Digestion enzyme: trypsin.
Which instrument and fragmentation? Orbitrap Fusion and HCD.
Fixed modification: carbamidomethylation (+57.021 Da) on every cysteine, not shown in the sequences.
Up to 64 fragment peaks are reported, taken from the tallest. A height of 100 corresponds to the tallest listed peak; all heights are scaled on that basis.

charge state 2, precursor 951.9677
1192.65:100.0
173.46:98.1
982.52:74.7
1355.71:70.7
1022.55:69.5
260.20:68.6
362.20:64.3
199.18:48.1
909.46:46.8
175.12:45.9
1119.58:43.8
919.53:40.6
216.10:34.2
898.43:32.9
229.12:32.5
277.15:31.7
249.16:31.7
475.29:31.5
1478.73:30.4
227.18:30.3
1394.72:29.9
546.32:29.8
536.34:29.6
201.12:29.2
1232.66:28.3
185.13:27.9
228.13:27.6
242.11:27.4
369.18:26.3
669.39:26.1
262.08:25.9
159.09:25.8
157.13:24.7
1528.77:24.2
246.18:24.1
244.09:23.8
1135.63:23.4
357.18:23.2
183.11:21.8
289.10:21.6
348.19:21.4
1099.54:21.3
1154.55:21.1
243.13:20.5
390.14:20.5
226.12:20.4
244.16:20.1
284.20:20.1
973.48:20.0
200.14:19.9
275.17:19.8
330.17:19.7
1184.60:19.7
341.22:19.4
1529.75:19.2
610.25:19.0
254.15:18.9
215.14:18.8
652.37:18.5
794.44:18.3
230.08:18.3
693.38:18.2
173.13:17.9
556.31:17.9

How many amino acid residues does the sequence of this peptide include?
Its length is 17 residues.

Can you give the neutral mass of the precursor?
The m/z less the proton mass (1.00728), all multiplied by 2, is 1901.921 Da.

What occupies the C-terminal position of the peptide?
K, lysine.

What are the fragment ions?
275.17 y2 +QK, 362.20 y3 +S, 475.29 y4 +L, 546.32 y5 +A, 693.38 y6 +F, 794.44 y7 +T, 909.46 y8 +D, 1022.55 y9 +I, 1135.63 y10 +L, 1192.65 y11 +G, 1355.71 y12 +Y, 242.11 b3-H2O, 284.20 internal GLI, 330.17 internal IDT, 390.14 internal TCQ

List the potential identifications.
#1 GTTCQYGLIDTFALSQK, secure, 99%